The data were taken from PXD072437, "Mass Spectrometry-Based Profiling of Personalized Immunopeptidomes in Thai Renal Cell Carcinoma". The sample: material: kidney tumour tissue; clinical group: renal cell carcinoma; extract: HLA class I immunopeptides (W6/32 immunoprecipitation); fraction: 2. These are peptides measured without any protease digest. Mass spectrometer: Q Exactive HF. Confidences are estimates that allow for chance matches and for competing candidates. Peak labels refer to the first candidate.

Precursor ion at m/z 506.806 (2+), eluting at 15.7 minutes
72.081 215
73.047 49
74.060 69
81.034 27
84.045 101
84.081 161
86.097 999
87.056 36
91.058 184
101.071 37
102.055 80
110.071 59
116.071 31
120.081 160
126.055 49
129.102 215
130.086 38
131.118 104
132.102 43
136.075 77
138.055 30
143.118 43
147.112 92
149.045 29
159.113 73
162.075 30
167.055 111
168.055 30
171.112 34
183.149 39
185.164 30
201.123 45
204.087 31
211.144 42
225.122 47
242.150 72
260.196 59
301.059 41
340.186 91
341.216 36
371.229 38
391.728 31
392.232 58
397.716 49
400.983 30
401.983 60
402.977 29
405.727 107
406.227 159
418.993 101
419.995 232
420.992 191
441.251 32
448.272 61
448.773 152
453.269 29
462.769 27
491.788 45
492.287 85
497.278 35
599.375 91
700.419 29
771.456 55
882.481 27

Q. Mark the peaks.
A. 147.112 y1, 260.196 y2, 599.375 y5, 700.419 y6, 771.456 y7, 242.150 b2, 129.102 y1-H2O, 130.086 y1-NH3, 371.229 y3-H2O, 882.481 y8-NH3, 441.251 y8-H2O²⁺, 225.122 b2-NH3, 340.186 int. PLE, 453.269 int. PLEL, 74.060 Imm-T, 84.045 Imm-E-H2O, 84.081 Imm-K-NH3, 86.097 Imm-L/I, 101.071 Imm-Q, 102.055 Imm-E

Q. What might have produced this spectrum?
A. IQATPLELK
Probability correct: 0.99